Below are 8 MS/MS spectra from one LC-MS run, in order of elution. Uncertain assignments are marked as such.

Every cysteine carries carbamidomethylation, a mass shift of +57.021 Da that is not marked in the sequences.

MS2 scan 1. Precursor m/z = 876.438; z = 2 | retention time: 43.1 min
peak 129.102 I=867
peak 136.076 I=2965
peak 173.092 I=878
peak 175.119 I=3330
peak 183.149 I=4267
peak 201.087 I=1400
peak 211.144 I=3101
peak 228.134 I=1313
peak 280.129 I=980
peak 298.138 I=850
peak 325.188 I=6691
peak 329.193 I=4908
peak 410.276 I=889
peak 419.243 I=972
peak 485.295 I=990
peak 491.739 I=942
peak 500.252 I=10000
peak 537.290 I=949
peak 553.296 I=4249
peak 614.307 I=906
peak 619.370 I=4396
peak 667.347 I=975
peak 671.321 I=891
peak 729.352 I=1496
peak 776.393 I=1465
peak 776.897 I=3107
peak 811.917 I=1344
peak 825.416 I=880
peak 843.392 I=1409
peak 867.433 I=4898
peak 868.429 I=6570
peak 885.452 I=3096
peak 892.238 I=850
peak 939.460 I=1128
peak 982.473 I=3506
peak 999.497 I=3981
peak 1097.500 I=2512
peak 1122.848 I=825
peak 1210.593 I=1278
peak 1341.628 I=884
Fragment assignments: {"173.092": "a2", "175.119": "y1", "183.149": "PL-CO internal", "201.087": "b2", "211.144": "PL internal", "228.134": "LN internal", "280.129": "b3-H2O", "298.138": "b3", "325.188": "PLN internal", "329.193": "y3", "485.295": "y4", "491.739": "y9-NH3²⁺", "500.252": "y9²⁺", "553.296": "PLNLD internal", "614.307": "y11²⁺", "671.321": "y12²⁺", "776.393": "y14²⁺", "811.917": "y15²⁺", "868.429": "y8-NH3", "885.452": "y8", "982.473": "y9-NH3", "999.497": "y9", "1097.500": "y10-NH3"}
Assignment: EAPLNLDNPSSERPGR
Probability: 99%
Could also be: -
Elemental formula: C72H118N24O27 | Taxon: Saccharomyces cerevisiae

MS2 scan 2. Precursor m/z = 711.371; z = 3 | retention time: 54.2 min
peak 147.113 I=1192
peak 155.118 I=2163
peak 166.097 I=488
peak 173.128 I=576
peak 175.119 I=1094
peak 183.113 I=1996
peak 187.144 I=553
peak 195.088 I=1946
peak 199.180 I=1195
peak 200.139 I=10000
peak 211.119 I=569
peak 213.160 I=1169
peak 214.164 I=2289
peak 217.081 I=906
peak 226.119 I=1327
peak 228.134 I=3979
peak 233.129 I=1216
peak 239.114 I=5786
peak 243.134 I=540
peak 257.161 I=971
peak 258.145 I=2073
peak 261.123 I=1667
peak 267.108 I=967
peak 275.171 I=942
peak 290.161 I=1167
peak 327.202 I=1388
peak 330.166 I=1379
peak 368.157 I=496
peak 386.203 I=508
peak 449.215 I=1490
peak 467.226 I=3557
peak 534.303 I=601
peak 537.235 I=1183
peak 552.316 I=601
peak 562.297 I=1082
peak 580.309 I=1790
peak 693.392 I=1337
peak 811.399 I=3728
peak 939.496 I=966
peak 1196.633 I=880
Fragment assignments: {"147.113": "y1", "200.139": "a2", "228.134": "b2", "257.161": "y2-H2O", "258.145": "y2-NH3", "275.171": "y2", "327.202": "b3", "368.157": "ETH internal", "386.203": "y3-H2O", "537.235": "PYFE internal", "811.399": "y6", "939.496": "y7", "1196.633": "y10"}
Assignment: NIVLETHESGIKPYFEQK
Probability: 90%
Could also be: -
Elemental formula: C97H150N24O30 | Taxon: Saccharomyces cerevisiae

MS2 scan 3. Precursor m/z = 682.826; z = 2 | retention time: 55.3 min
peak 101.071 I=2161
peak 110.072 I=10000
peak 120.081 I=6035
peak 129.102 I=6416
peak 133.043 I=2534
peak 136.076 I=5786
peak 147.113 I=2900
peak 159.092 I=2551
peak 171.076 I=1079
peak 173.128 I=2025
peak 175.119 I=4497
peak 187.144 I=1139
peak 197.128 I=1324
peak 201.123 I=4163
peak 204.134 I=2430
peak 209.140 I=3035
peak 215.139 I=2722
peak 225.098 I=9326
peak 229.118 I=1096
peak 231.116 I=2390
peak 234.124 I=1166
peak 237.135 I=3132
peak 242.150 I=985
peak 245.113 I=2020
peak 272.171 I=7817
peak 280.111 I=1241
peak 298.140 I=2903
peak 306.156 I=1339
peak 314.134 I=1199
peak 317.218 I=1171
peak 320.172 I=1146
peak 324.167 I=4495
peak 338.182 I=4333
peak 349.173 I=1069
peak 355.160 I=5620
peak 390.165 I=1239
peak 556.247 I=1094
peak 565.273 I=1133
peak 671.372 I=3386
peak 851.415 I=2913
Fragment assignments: {"101.071": "Q immonium", "120.081": "F immonium", "129.102": "y1-H2O", "133.043": "C(cam) immonium", "147.113": "y1", "201.123": "a2", "204.134": "y2", "229.118": "b2", "317.218": "y3", "671.372": "y6"}
Assignment: LDCFGTPEQIGK
Probability: 70%
Could also be: another sequence or form (30%)

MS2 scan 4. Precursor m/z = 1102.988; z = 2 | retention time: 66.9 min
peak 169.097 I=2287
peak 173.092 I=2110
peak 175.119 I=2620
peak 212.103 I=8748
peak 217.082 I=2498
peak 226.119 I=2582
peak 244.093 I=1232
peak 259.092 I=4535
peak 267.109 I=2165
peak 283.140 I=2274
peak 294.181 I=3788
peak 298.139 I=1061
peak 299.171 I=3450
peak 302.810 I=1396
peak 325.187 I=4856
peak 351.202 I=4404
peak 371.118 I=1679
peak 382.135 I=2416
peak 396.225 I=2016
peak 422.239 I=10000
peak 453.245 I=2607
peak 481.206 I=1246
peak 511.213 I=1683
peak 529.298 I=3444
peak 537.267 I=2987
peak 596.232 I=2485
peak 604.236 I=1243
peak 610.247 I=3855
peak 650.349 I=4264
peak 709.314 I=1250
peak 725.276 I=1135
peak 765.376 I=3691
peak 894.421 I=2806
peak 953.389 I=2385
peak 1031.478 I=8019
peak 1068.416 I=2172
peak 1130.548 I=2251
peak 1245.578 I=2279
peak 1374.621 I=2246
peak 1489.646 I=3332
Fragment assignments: {"169.097": "b2-H2O", "217.082": "SE internal", "244.093": "DAG internal", "267.109": "HE internal", "294.181": "y2", "298.139": "b3-H2O", "351.202": "y3", "382.135": "HED internal", "422.239": "y4", "481.206": "EDVH internal", "537.267": "y5", "650.349": "y6", "765.376": "y7", "894.421": "y8", "1031.478": "y9", "1130.548": "y10", "1245.578": "y11", "1374.621": "y12", "1489.646": "y13"}
Assignment: VSEGDNLDEDVHEDLDAGFK picked at isotope +1
Probability: 99%
Could also be: -
Elemental formula: C92H138N24O39 | Taxon: Saccharomyces cerevisiae

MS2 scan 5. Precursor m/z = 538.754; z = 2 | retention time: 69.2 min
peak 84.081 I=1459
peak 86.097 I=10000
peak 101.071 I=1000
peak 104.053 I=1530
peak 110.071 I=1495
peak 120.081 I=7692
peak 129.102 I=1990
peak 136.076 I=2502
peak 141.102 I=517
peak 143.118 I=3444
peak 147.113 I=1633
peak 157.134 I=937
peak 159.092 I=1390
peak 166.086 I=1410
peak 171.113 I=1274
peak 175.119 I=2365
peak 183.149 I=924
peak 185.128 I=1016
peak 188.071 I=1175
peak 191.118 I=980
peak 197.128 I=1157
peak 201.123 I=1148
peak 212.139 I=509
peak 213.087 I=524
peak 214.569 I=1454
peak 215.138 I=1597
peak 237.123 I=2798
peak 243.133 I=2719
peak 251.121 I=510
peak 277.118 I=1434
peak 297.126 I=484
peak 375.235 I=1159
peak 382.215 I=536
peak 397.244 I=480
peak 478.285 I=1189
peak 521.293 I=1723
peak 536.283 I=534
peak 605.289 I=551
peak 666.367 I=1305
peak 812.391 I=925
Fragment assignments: {"86.097": "L/I immonium", "143.118": "a2", "159.092": "W immonium", "171.113": "b2", "175.119": "y1", "237.123": "y4-NH3²⁺", "375.235": "y3", "605.289": "y5"}
Assignment: GLDWDDLSR
Probability: 95%
Could also be: -
Elemental formula: C46H69N13O17 | Taxon: Saccharomyces cerevisiae

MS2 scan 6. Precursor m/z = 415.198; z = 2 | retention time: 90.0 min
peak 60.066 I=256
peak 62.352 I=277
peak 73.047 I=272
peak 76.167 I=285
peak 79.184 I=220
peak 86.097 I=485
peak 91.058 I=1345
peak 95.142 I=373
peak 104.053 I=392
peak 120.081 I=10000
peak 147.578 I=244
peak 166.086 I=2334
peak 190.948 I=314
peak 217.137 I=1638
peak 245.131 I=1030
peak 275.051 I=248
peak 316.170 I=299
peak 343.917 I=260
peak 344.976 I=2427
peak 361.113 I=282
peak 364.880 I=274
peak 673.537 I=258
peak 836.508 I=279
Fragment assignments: {"86.097": "L/I immonium", "104.053": "M immonium", "120.081": "F immonium", "166.086": "y1", "217.137": "a2", "245.131": "b2", "316.170": "b3"}
Assignment: MLASNFF
Probability: 85%
Could also be: another sequence or form (15%)
Elemental formula: C39H56N8O10S | Taxon: Saccharomyces cerevisiae

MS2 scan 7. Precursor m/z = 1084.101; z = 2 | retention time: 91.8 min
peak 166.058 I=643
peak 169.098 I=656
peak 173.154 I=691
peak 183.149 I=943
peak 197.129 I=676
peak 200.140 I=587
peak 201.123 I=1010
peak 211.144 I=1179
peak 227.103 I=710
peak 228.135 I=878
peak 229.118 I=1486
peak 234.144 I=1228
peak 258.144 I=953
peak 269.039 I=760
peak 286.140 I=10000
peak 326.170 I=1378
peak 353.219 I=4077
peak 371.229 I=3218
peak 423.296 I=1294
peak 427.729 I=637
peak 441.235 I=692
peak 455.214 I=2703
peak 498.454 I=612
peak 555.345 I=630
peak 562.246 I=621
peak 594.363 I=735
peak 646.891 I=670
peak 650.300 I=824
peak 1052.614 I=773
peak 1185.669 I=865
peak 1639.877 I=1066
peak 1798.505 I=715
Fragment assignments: {"201.123": "a2", "229.118": "b2", "234.144": "y2", "258.144": "a3", "286.140": "b3", "326.170": "PLD internal", "423.296": "PVLL internal", "455.214": "PLDE internal", "650.300": "y6", "1185.669": "y11", "1639.877": "y15"}
Assignment: IDGIKPLDEPVLLLSDDVSK picked at isotope +1
Probability: 75%
Could also be: another sequence or form (25%)

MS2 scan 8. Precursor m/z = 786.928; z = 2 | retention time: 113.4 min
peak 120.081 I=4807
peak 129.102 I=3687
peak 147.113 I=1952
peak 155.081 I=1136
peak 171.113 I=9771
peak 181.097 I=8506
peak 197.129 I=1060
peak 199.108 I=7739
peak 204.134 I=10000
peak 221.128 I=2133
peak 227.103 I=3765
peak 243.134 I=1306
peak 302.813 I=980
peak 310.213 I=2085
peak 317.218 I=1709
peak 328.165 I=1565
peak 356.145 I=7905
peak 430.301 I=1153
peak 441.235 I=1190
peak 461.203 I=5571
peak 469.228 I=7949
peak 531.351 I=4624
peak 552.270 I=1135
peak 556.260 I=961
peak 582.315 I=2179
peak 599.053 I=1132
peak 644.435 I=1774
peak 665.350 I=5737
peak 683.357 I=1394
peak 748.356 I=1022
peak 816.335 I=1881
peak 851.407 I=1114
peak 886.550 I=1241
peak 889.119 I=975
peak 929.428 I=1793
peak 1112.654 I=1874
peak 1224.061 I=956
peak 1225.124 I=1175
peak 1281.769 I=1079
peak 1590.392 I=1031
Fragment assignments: {"120.081": "F immonium", "129.102": "y1-H2O", "147.113": "y1", "171.113": "a2", "181.097": "b2-H2O", "199.108": "b2", "204.134": "y2", "227.103": "PE internal", "243.134": "EL internal", "317.218": "y3", "328.165": "b3-H2O", "356.145": "PEE internal", "430.301": "y4", "461.203": "b4", "469.228": "PEEL internal", "531.351": "y5", "582.315": "PEELI internal", "644.435": "y6", "683.357": "PEELIT internal", "816.335": "b7", "929.428": "b8", "1112.654": "y10"}
Assignment: PTFDPEELITLIGK
Probability: 99%
Could also be: -
Elemental formula: C73H117N15O23 | Taxon: Saccharomyces cerevisiae

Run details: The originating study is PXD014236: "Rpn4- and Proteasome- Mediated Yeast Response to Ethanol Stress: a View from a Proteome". The sample analysed here came from Saccharomyces cerevisiae. Sample details: medium: YPD. Digest: trypsin. These spectra were measured on Q Exactive HF.